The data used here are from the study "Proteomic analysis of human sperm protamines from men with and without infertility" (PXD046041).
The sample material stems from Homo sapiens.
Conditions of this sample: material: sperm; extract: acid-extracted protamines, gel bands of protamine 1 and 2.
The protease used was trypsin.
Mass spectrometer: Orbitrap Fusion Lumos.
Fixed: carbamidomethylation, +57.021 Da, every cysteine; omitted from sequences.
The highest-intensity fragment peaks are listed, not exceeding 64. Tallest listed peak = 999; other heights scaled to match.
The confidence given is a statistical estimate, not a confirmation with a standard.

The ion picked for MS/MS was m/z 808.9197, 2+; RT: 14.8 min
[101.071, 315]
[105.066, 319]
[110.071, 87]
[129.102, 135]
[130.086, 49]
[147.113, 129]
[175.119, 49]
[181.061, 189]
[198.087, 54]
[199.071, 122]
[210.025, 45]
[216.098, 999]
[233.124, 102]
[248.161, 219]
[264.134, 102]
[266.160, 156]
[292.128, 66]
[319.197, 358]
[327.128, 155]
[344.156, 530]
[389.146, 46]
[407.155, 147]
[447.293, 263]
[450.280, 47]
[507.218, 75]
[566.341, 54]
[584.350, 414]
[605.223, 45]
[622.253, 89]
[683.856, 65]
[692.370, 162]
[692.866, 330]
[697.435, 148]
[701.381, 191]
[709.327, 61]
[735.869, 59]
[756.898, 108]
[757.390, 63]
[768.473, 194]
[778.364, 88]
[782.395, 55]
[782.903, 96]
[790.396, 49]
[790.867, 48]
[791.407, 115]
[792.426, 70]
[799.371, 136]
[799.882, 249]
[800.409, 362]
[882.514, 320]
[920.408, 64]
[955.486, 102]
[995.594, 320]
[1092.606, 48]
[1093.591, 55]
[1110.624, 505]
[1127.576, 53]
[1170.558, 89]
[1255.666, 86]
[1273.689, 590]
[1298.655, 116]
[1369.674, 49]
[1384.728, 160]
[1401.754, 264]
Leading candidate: SQQYDLNALHKATK
Match probability: 0.99
Also possible: none
Modified residues: none
Precursor mass error: -4.3 ppm
Share of listed intensity explained: 81%
Cleavages seen: 12 of 13
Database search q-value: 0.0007
Protein match: Semenogelin-2 (SEMG2, Q02383)
Protein positions: 82-95
Measured neutral mass: 1615.825 Da
Order not shown by the fragments: S1-Q2
Identified fragments: b2+ 216.098, y11+ 1273.689, b3+ 344.156, y10+ 1110.624, y5+ 584.350, precursor-NH3++ 800.409, y3+ 319.197, y12-NH3++ 692.866, y8+ 882.514, y9+ 995.594, Imm-Q 101.071, y12+ 1401.754, y4+ 447.293, y2+ 248.161, y7+ 768.473, y12++ 701.381, y12-H2O++ 692.370, y12-NH3+ 1384.728, int HK 266.160, b3-NH3+ 327.128, y6+ 697.435, int QYD 407.155, y1-H2O+ 129.102, y1+ 147.113, b2-NH3+ 199.071, b11+ 1298.655, y13-NH3++ 756.898, int QY-CO 264.134, b10+ 1170.558, Imm-H 110.071, y11-H2O+ 1255.666, b4+ 507.218, int QY 292.128, b8+ 920.408, b13++ 735.869, y10-NH3+ 1093.591, b2-H2O+ 198.087, y5-H2O+ 566.341, y1-NH3+ 130.086, b12+ 1369.674, y10-H2O+ 1092.606, int ALHK 450.280, b5-NH3+ 605.223